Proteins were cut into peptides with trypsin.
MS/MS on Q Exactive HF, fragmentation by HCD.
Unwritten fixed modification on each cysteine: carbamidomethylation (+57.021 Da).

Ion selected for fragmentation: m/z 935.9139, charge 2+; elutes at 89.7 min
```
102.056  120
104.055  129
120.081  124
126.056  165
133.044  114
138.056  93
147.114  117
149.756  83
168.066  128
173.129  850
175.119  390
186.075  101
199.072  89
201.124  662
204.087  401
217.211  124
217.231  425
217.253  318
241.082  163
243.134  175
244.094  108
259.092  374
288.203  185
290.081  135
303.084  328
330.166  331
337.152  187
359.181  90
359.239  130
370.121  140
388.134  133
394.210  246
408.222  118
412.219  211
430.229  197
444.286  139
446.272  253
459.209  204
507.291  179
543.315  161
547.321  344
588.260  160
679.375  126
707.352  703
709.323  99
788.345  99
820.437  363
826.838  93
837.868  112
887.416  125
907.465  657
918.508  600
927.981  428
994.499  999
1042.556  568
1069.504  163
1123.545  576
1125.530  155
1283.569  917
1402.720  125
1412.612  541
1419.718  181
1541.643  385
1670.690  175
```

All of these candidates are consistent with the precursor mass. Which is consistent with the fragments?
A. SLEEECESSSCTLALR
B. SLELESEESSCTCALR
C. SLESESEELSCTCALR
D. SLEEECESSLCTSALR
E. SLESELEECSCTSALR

Candidate D, SLEEECESSLCTSALR.

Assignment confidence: 0.99
Assignments: y_1+ 175.119, y_2+ 288.203, y_3+ 359.239, y_4+ 446.272, y_5+ 547.321, y_6+ 707.352, y_7+ 820.437, y_8+ 907.465, y_9+ 994.499, y_10+ 1123.545, y_11+ 1283.569, y_12+ 1412.612, y_13+ 1541.643, y_14+ 1670.690, b_2+ 201.124, b_3+ 330.166, b_4+ 459.209, y_14-H2O++ 826.838, a_2+ 173.129, internal EE-H2O 241.082, internal LE 243.134, internal EE 259.092, internal EC 290.081, internal EEE-H2O 370.121, internal EEE 388.134, imm. E 102.056, imm. C(cam) 133.044